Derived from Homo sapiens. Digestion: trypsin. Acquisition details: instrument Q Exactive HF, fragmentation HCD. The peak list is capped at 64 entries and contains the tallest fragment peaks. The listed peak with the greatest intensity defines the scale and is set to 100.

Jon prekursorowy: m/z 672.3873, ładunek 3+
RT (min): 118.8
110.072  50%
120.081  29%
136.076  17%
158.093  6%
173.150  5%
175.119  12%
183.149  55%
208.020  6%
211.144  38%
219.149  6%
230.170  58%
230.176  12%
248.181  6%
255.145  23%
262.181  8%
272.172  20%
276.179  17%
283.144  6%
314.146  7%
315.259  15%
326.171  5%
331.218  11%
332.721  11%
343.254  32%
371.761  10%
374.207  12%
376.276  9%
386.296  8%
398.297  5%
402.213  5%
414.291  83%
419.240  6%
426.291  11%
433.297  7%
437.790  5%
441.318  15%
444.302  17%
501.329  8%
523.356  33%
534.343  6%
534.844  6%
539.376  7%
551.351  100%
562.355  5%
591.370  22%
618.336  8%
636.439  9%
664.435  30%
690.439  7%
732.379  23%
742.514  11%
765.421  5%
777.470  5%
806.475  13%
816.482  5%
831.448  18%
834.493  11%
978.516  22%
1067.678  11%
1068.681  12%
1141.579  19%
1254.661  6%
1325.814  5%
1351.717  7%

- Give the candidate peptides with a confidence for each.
  (tmt)-IAHIPLYFVNAQFPR, confident

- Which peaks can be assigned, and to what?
  H immonium	110.07
F immonium	120.08
Y immonium	136.08
y1-NH3	158.09
y1	175.12
internal IP-CO	183.15
internal IP	211.14
intact tag	230.17
y2-NH3	255.15
y2	272.17
b3++	276.18
internal NAQ	314.15
a1	315.26
b4++	332.72
b1	343.25
internal PLY	374.21
a2	386.30
y3-NH3	402.21
b2	414.29
y3	419.24
b6++	437.79
a3	523.36
b3	551.35
y5	618.34
a4	636.44
b4	664.44
y6	732.38
y7	831.45
y8	978.52
y9	1141.58
y10	1254.66
y11	1351.72
Another precursor seems to contribute: (tmt)-TLFVSGLPLDIK(tmt)PR/3 at m/z 672.09, with b2 444.30, b3 591.37, b4 690.44, y4 742.51, b5 777.47, b6 834.49, y7 1067.68